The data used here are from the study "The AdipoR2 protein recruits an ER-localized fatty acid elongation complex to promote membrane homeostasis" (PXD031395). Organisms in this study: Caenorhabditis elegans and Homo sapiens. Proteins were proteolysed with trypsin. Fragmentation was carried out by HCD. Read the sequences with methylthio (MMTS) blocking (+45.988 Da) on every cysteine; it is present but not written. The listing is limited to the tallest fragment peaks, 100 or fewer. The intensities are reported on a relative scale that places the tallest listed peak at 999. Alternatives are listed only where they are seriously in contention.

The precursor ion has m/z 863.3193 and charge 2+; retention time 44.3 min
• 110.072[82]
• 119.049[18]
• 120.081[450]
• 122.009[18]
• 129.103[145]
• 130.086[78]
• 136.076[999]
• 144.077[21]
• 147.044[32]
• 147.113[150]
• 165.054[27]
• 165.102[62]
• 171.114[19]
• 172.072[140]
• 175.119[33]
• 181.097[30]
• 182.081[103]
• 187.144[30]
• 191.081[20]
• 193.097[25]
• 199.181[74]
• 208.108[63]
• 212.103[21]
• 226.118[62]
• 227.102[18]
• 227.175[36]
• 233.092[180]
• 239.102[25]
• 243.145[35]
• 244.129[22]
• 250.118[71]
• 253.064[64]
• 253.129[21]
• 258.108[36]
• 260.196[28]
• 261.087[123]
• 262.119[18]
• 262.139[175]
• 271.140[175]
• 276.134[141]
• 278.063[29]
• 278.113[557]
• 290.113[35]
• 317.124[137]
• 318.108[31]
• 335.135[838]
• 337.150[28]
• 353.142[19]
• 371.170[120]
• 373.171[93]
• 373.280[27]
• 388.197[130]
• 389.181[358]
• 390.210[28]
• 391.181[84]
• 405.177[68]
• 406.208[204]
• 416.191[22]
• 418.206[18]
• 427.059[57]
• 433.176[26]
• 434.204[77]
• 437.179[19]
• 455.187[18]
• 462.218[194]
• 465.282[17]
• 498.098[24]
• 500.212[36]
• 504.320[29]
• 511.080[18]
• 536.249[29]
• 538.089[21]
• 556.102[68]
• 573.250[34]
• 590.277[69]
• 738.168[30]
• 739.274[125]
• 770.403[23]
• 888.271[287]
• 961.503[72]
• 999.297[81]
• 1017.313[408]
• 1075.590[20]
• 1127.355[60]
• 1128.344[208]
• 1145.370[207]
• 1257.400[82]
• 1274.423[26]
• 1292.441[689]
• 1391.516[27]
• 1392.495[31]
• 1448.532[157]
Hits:
  YNGVFQECCQAEDK	99%
Formula: C70H104N18O25S4
Intensity explained: 76%
Backbone bonds with an ion: 12 of 13
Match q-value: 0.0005
Protein match: Albumin (ALB, P02769)
Residues: 184-197
Measured neutral mass: 1724.624 Da
Explained peaks: {"imm. Y": 136.076, "b3": 335.135, "y10": 1292.441, "b2": 278.113, "imm. F": 120.081, "y8": 1017.313, "y7": 888.271, "y9-NH3": 1128.344, "y9": 1145.370, "a4": 406.208, "y4": 462.218, "y2": 262.139, "int NGV": 271.140, "y12": 1448.532, "y1": 147.113, "y1-H2O": 129.103, "int FQ": 276.134, "int NG": 172.072, "b3-H2O": 317.124, "y6": 739.274, "b2-NH3": 261.087, "y3-H2O": 373.171, "y3": 391.181, "y8-H2O": 999.297, "y1-NH3": 130.086, "b4": 434.204, "a2": 250.118, "y5": 590.277, "int QECC": 556.102, "int FQE": 405.177, "y9-H2O": 1127.355, "int CCQ": 427.059, "int QE": 258.108, "y5-NH3": 573.250, "b3-NH3": 318.108, "int CQ": 278.063, "y11": 1391.516, "y10-H2O": 1274.423, "int CCQA": 498.098, "y2-H2O": 244.129, "b4-H2O": 416.191, "int NG-CO": 144.077, "int NGVF": 418.206}